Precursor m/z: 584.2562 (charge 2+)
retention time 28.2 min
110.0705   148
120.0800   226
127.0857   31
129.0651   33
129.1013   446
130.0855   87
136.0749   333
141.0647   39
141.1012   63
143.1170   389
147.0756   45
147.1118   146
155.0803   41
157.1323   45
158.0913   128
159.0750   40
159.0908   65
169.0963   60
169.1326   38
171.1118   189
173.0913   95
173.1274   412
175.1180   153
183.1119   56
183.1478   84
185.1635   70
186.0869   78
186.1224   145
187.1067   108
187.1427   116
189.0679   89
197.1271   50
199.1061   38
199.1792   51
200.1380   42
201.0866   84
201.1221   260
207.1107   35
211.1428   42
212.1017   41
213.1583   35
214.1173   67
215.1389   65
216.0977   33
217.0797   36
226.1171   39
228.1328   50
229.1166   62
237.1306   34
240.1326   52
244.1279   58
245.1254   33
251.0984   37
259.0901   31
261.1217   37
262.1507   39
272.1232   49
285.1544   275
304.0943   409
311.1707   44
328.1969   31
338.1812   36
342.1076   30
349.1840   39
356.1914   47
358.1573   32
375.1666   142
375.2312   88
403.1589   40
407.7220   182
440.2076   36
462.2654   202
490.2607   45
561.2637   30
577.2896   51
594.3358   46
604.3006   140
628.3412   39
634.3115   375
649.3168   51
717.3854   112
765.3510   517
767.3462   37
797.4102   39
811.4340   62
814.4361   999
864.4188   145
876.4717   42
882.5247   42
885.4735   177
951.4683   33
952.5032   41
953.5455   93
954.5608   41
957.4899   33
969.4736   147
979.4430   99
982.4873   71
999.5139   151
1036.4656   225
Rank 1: MGDVMGDLSSR, probability 0.90
PTMs: none
Theoretical neutral mass: 1166.5060 Da
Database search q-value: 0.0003
Measured neutral mass: 1166.498 Da
Explained peaks: 175.1180 is y1, 262.1507 is y2, 349.1840 is y3, 462.2654 is y4, 577.2896 is y5, 634.3115 is y6, 765.3510 is y7, 864.4188 is y8, 979.4430 is y9, 1036.4656 is y10, 189.0679 is b2, 304.0943 is b3, 403.1589 is b4, 158.0913 is y1-NH3, 245.1254 is y2-NH3, 375.1666 is a4, 272.1232 is internal GDV

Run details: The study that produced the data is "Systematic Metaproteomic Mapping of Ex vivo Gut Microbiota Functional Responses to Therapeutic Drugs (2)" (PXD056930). Proteolysis was carried out with trypsin. Acquired on Orbitrap Exploris 480 with HCD.